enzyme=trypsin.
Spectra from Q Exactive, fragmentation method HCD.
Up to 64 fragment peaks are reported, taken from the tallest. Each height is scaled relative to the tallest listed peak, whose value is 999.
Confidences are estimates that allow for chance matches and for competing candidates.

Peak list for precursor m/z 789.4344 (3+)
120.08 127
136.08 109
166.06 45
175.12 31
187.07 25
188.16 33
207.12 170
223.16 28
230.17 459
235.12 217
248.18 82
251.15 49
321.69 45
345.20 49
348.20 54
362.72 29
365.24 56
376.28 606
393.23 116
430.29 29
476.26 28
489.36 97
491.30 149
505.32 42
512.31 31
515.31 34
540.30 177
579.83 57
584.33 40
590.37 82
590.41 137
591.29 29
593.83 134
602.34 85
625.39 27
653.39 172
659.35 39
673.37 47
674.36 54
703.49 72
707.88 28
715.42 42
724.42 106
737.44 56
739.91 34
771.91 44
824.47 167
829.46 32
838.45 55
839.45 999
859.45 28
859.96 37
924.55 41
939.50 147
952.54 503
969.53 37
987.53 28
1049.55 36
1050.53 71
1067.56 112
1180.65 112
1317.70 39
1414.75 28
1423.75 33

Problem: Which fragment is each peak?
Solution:
  120.08 Imm-F
  136.08 Imm-Y
  187.07 int AD
  207.12 int PH-CO
  223.16 int HL-CO
  230.17 cleaved tag
  235.12 int PH
  251.15 int HL
  348.20 int LPH
  365.24 a1
  376.28 y1
  393.23 b1
  476.26 int PHLQ
  491.30 y2
  512.31 a2
  540.30 b2
  590.37 y3
  591.29 int PHLQD
  593.83 b8(2+)
  625.39 a3
  653.39 b3
  659.35 y9(2+)
  707.88 y10(2+)
  724.42 b4
  737.44 y4
  771.91 b11(2+)
  824.47 y5
  839.45 b5
  939.50 y6
  952.54 b6
  987.53 y15(2+)
  1049.55 y7-H2O
  1050.53 y7-NH3
  1067.56 y7
  1180.65 y8
  1317.70 y9
  1414.75 y10

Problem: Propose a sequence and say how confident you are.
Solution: (+229.16)-YFIADLPHLQDSFVDK(+229.16)
Confidence in the match: firm, 99%
Next best: none

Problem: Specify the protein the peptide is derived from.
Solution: Integrator complex subunit 4 (INTS4, Q96HW7), residues 764 to 779.